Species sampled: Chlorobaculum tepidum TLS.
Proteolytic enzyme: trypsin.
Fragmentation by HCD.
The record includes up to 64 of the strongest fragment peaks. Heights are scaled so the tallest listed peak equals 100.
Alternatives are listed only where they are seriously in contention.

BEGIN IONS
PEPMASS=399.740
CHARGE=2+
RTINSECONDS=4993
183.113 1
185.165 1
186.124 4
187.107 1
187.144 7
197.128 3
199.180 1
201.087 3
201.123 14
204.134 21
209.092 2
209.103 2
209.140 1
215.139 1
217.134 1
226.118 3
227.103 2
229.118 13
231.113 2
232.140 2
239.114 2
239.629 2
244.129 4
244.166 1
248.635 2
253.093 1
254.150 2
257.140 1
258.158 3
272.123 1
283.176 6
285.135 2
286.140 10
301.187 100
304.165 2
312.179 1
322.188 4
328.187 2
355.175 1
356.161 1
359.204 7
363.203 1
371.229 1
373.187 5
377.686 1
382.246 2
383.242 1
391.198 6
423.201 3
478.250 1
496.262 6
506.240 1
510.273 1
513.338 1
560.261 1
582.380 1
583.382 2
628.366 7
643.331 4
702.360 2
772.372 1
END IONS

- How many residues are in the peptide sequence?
  8 residues long.

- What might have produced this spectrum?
  GLDIVPGK
Match confidence: confident

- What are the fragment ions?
  186.124 -> y2-H2O, 187.107 -> y2-NH3, 197.128 -> internal-VP, 201.123 -> internal-LD-CO, 204.134 -> y2, 229.118 -> internal-LD, 254.150 -> internal-VPG, 283.176 -> y3-H2O, 286.140 -> b3, 301.187 -> y3, 328.187 -> internal-DIV, 371.229 -> y7 2+, 382.246 -> y4-H2O, 513.338 -> y5, 628.366 -> y6

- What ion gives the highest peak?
  m/z 301.187 represents y3, namely the last 3 residues (PGK), charge 1+.

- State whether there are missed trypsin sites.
  Missed cleavages: none.

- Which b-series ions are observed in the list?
  b3.

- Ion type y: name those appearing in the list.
  y2, y3, y5, y6 and y7.